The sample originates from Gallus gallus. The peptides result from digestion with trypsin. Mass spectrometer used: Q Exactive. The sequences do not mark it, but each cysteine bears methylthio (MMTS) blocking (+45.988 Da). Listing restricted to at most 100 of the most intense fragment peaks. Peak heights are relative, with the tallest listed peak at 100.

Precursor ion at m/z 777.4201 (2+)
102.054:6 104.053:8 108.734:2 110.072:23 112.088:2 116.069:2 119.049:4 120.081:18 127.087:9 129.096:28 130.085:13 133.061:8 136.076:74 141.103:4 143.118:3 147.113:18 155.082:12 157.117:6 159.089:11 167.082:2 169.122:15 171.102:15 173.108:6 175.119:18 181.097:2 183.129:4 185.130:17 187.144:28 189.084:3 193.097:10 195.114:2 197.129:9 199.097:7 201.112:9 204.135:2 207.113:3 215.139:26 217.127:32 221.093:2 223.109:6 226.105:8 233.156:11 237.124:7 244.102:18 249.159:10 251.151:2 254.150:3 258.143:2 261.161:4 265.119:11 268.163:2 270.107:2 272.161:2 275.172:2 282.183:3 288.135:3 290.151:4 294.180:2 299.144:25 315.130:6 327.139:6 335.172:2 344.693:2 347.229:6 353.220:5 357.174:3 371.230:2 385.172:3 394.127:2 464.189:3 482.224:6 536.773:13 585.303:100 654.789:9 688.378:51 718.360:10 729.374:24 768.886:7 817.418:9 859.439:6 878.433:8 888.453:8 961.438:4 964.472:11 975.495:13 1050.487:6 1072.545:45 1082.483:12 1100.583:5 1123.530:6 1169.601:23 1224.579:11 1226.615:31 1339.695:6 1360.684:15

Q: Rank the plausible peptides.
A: TLLGPPSAEPPTFAR
ID confidence: high

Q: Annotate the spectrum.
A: immonium E = 102.054, immonium R-NH3 = 112.088, immonium F = 120.081, y1 = 175.119, a2 = 187.144, b2-H2O = 197.129, b2 = 215.139, int LGP = 268.163, int PSAE = 385.172, int PPSAE = 482.224, y10++ = 536.773, y11++ = 585.303, y6 = 688.378, y7 = 817.418, y8 = 888.453, y9 = 975.495, y10 = 1072.545, y11 = 1169.601, y12 = 1226.615, y13 = 1339.695

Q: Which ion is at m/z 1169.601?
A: Peak m/z 1169.601 -> y11: the last 11 residues (PPSAEPPTFAR), charge 1+.

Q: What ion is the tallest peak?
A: Peak m/z 585.303 -> y11++: the last 11 residues (PPSAEPPTFAR), charge 2+.

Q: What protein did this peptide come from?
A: DNA polymerase delta subunit 2 (POLD2, A0A8V0Z2P7), residues 72 to 86.

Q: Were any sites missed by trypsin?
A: Missed cleavages: none.